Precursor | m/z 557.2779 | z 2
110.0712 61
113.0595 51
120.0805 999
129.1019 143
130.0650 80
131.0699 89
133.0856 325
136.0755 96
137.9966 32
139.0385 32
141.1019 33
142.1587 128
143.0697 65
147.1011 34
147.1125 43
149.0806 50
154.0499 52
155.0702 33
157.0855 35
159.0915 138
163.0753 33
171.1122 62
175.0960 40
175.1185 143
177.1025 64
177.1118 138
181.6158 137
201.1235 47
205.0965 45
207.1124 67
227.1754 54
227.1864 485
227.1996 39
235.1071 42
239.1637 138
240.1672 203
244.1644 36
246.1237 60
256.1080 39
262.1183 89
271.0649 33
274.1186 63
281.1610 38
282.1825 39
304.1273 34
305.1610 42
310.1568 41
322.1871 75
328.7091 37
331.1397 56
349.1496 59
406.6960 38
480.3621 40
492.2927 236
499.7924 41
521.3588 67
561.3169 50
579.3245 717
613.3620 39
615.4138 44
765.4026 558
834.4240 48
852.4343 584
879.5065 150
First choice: GGFSWSGIFR - high
Formula: C53H72N14O13; Theoretical neutral mass: 1112.5403 Da; Error: +0.8 ppm; Intensity explained: 56%; Backbone bonds with an ion: 6 of 9; Organism: Drosophila melanogaster; Observed mass: 1112.541 Da; Cleavage: one end was not made by the enzyme; Order not shown by the fragments: G1-F3, G7-I8
Identified fragments: 120.08 imm F, 159.09 imm W, 171.11 int GI, 175.12 y1, 177.10 int GF-28, 205.10 int GF, 207.11 int FS-28, 235.11 int FS, 246.12 int SW-28, 256.11 int SW-18, 262.12 b3, 274.12 int SW, 281.16 y5-18(2+), 305.16 y2-17, 322.19 y2, 331.14 b4-18, 349.15 b4, 492.29 y4, 561.32 y5-18, 579.32 y5, 765.40 y6, 834.42 y7-18, 852.43 y7

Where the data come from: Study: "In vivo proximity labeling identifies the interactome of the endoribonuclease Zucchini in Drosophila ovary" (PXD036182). The sample derives from Drosophila melanogaster. Conditions of this sample: material: ovary; extract: streptavidin-enriched biotinylated peptides. The peptides result from digestion with trypsin. Instrument: Orbitrap Eclipse (fragmentation by HCD).